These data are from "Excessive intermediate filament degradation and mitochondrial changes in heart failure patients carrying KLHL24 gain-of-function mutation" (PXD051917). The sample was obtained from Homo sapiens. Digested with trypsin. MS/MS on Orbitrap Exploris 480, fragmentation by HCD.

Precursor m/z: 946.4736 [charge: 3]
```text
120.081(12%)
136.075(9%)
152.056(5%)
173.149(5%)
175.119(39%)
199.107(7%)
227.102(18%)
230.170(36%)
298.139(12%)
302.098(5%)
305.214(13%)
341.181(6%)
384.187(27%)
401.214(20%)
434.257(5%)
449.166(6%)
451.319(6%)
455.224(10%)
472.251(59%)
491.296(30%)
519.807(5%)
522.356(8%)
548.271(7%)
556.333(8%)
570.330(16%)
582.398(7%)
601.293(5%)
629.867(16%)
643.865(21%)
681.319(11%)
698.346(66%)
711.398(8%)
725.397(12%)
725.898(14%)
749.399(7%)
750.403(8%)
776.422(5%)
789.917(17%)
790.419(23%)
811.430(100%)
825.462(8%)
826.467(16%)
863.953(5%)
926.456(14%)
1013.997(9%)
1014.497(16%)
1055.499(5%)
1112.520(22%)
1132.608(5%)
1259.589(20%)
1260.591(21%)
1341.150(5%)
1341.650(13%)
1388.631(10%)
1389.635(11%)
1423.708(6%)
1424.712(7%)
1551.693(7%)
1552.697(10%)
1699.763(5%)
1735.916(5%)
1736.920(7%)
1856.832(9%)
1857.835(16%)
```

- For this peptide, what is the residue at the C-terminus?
  It is arginine (R).

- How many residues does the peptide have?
  It has 19 residues.

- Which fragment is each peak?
  175.119 → y1 +R
401.214 → y3 +PE
472.251 → y4 +A
601.293 → y5 +E
698.346 → y6 +P
811.430 → y7 +I
926.456 → y8 +D
1055.499 → y9 +E
1112.520 → y10 +G
1259.589 → y11 +F
1388.631 → y12 +E
1551.693 → y13 +Y
1856.832 → y16 +GTF
491.296 → b3++ +[+304.2071]-K[+304.2071]ED
519.807 → b4++ +G
570.330 → b5++ +T
643.865 → b6++ +F
725.397 → b7++ +Y
789.917 → b8++ +E
1013.997 → b12++
384.187 → y3-NH3
455.224 → y4-NH3
681.319 → y6-NH3
199.107 → internal PE-CO
227.102 → internal PE
298.139 → internal PEA
302.098 → internal EDG
449.166 → internal FGED
120.081 → immonium F
136.075 → immonium Y
305.214 → tag ion
725.898 → b7++ iso1
790.419 → b8++ iso1
1014.497 → b12++ iso1
1260.591 → y11 iso1
1389.635 → y12 iso1
1552.697 → y13 iso1
1857.835 → y16 iso1

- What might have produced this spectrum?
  {"[+304.2071]-K[+304.2071]EDGTFYEFGEDIPEAPER": "confident"}

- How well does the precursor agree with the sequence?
  Theoretical m/z 946.4757; mass error -2.2 ppm.